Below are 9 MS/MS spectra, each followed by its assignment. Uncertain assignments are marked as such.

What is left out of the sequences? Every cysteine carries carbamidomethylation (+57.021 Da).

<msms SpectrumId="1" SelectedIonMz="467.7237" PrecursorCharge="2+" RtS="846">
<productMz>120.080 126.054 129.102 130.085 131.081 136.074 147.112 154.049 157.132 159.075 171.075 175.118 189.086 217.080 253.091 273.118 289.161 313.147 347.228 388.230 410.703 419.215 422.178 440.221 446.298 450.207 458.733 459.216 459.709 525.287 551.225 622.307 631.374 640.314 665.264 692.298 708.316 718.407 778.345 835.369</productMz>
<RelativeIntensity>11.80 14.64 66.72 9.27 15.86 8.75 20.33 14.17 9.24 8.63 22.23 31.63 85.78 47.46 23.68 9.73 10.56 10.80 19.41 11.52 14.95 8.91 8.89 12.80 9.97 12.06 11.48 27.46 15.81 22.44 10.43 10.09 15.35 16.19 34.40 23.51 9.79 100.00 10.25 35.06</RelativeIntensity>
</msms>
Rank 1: VGLNECSR 98%
Share of listed intensity explained: 23% | Bonds covered: 6 of 7 | Taxon: Caenorhabditis elegans
Peak identities:
- a2, 129.102
- y1, 175.118
- y3, 422.178
- y4, 551.225
- y5, 665.264
- y6, 778.345
- y7, 835.369

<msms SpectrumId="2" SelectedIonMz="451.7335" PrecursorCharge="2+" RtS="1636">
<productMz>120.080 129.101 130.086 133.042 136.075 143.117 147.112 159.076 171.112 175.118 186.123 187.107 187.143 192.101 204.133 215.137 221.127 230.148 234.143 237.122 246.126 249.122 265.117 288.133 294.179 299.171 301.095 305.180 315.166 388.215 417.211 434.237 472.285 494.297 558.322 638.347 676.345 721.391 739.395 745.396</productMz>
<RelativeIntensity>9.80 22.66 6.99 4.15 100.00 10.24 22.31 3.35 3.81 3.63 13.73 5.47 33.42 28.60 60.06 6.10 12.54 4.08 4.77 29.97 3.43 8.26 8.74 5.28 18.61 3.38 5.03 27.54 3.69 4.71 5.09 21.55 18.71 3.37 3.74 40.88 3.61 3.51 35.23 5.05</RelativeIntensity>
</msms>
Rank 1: YTGSSIFK 90%
Share of listed intensity explained: 50% | Bonds covered: 5 of 7 | Taxon: Caenorhabditis elegans
Peak identities:
- imm(F), 120.080
- y1-H2O, 129.101
- y1-NH3, 130.086
- imm(Y), 136.075
- y1, 147.112
- internal-TG, 159.076
- a2, 237.122
- b2, 265.117
- y2, 294.179
- y4, 494.297
- y6, 638.347
- y7-H2O, 721.391
- y7, 739.395

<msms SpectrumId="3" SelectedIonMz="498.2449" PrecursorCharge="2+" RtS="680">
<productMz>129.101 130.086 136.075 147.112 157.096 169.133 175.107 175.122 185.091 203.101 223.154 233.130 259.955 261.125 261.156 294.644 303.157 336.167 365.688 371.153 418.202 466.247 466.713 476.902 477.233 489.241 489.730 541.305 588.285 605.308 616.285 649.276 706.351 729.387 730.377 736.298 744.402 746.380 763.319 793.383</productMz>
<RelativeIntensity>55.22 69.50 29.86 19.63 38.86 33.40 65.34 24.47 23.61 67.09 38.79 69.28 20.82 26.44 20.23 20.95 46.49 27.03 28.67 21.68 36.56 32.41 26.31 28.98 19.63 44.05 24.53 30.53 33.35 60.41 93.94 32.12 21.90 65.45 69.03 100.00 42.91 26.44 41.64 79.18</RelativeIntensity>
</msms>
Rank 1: no peptide assigned

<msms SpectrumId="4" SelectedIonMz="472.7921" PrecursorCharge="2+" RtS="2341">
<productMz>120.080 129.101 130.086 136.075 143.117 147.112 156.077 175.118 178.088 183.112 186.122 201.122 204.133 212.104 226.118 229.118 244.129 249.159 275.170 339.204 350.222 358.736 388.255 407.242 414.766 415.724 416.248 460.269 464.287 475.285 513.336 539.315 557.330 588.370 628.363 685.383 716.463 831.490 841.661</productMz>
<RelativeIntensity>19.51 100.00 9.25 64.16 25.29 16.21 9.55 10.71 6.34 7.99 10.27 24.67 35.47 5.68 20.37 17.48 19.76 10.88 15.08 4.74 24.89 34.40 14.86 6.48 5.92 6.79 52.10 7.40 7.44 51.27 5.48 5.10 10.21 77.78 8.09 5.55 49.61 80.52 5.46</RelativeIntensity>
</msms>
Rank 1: DLKLSQLK 90%
Share of listed intensity explained: 50% | Bonds covered: 6 of 7 | Taxon: Caenorhabditis elegans
Peak identities:
- y1-H2O, 129.101
- y1-NH3, 130.086
- y1, 147.112
- a2, 201.122
- b2, 229.118
- b3-H2O, 339.204
- y6-NH3++, 350.222
- y6++, 358.736
- y3, 388.255
- y4, 475.285
- b5-H2O, 539.315
- b5, 557.330
- y5, 588.370
- b6, 685.383
- y6, 716.463

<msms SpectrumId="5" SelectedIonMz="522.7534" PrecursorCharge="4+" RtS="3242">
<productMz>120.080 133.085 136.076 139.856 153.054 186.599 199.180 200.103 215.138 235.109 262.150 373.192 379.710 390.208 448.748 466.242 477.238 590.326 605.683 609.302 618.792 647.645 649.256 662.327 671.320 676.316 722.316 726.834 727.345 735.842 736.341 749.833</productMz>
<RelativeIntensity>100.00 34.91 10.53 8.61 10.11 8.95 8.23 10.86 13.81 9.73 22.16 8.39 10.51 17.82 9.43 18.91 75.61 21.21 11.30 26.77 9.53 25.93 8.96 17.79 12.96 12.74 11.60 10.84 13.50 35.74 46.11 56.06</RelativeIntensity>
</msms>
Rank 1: no confident match

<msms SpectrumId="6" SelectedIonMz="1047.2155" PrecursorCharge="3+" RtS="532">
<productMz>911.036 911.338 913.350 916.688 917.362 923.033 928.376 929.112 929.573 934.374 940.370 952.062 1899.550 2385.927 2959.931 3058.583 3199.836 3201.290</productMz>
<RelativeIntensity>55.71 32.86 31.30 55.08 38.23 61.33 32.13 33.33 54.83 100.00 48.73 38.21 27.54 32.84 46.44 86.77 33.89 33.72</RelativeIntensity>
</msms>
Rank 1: no peptide assigned

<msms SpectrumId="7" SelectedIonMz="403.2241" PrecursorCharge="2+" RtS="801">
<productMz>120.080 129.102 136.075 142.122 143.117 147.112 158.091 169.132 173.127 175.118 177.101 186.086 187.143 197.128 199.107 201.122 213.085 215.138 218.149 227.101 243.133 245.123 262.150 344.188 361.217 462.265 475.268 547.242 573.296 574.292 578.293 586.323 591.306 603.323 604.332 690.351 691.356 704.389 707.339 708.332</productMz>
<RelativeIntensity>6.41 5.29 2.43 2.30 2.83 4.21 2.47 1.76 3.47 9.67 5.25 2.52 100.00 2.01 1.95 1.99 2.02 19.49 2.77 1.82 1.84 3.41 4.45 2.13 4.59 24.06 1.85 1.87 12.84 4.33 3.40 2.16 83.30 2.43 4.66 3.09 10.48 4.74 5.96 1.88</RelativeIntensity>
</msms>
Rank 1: TLETVSR 50%; TIETVSR 50%
The I/L forms fit the peaks equally well.
Peak identities for the leading candidate:
- y1-NH3, 158.091
- internal-TV-CO, 173.127
- y1, 175.118
- a2, 187.143
- b2-H2O, 197.128
- internal-TV, 201.122
- b2, 215.138
- internal-LE, 243.133
- y2-NH3, 245.123
- y2, 262.150
- y3-NH3, 344.188
- y3, 361.217
- y4, 462.265
- y5-H2O, 573.296
- y5, 591.306
- y6, 704.389

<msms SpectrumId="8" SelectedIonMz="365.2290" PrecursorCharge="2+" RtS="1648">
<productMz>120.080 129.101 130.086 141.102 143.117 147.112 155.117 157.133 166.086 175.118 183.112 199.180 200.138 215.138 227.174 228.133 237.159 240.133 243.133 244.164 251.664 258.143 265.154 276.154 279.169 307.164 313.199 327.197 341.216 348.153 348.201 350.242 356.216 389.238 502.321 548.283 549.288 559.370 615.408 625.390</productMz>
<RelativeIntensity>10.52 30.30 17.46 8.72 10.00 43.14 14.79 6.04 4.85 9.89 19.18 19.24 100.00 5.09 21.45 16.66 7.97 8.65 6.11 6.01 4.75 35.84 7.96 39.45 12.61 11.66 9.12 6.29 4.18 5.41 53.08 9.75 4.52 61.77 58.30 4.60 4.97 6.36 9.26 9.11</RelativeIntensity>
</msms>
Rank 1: VAGIIEK 20%; VAGLLEK 20%
The I/L forms fit the peaks equally well.
Peak identities for the leading candidate:
- y1-H2O, 129.101
- y1-NH3, 130.086
- a2, 143.117
- y1, 147.112
- internal-II-CO, 199.180
- a3, 200.138
- internal-IE-CO, 215.138
- internal-II, 227.174
- b3, 228.133
- internal-IE, 243.133
- y4++, 251.664
- y2-H2O, 258.143
- y2, 276.154
- b4, 341.216
- internal-IIE, 356.216
- y3, 389.238
- y4, 502.321

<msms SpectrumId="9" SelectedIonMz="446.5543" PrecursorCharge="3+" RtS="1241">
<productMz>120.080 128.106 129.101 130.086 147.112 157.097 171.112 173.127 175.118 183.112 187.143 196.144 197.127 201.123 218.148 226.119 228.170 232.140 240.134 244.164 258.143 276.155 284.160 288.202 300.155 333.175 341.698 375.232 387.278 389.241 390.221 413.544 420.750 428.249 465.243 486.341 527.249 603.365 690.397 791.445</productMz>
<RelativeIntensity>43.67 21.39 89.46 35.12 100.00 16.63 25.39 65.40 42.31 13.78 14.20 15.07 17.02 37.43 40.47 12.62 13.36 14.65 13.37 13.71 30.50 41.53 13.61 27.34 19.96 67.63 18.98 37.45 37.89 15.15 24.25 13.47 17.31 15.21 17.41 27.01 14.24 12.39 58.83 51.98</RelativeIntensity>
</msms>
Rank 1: unknown

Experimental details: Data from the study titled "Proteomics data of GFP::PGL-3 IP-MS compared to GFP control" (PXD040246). The origin of the sample is Caenorhabditis elegans. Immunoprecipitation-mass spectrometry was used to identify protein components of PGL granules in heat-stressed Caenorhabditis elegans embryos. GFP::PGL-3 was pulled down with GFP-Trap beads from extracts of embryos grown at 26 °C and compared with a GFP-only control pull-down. The proteins were cleaved with trypsin. Which instrument and fragmentation? Orbitrap Exploris 480 and HCD.